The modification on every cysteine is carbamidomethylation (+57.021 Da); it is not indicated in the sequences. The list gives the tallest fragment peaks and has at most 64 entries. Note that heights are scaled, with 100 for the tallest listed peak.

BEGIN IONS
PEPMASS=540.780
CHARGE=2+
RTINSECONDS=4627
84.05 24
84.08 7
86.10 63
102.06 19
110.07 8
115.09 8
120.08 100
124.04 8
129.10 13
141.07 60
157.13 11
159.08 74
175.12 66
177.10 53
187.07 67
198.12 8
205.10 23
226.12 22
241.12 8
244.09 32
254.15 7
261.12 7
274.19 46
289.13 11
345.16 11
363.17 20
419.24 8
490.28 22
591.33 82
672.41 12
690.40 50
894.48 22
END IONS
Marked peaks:
84.05,imm(E-H2O)
86.10,imm(L/I)
102.06,imm(E)
120.08,imm(F)
159.08,a2
175.12,y1
177.10,internal GF-CO
187.07,b2
205.10,internal GF
244.09,b3
289.13,y2-NH3
419.24,y3
490.28,y4
591.33,y5
690.40,y6
894.48,y8
Candidates:
1) GEGFVTALMR, 99%
Modifications: none | Calculated monoisotopic mass: 1079.5434 Da | Explained intensity: 74% | Bonds covered: 7 of 9 | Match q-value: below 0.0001 | Precursor neutral mass: 1079.545 Da

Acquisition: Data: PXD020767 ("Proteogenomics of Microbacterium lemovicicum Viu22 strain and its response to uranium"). Species: Microbacterium sp. LEw-1055. Conditions of this sample: strain: Viu22. Digested with trypsin. Data were collected on Q Exactive HF.